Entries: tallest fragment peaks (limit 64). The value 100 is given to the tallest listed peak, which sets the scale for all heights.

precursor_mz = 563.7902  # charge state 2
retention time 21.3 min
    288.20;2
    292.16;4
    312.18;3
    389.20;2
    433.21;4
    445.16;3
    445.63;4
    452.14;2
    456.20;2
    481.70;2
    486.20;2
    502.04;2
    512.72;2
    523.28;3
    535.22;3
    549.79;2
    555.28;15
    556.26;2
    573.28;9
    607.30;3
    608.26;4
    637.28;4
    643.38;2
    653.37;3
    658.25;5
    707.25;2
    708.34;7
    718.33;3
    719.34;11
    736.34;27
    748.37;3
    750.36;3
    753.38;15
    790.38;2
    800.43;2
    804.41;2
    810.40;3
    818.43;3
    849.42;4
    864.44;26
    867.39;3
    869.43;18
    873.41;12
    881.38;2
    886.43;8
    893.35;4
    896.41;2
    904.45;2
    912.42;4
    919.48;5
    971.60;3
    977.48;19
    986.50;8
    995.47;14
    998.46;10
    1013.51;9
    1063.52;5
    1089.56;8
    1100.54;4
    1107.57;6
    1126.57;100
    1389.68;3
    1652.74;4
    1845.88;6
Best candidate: KESEVYKML, 99%
Modifications: none
Precursor mass error: -7.2 ppm
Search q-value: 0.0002
Species: Homo sapiens
Measured neutral mass: 1125.566 Da
Order not fixed by the main ion series: S3-E4
Ions assigned:
456.20  b4-H2O+
555.28  parent-NH3++
556.26  b5-NH3+
573.28  b5+
653.37  y5+
708.34  a6+
718.33  b6-H2O+
736.34  b6+
864.44  b7+
869.43  y7+
995.47  b8+
998.46  y8+
1126.57  parent+

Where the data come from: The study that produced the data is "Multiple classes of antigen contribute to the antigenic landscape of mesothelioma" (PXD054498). Origin (species): Homo sapiens. Which protease was used? None; the peptides were measured undigested. The instrument was Bruker Daltonics timsTOF series.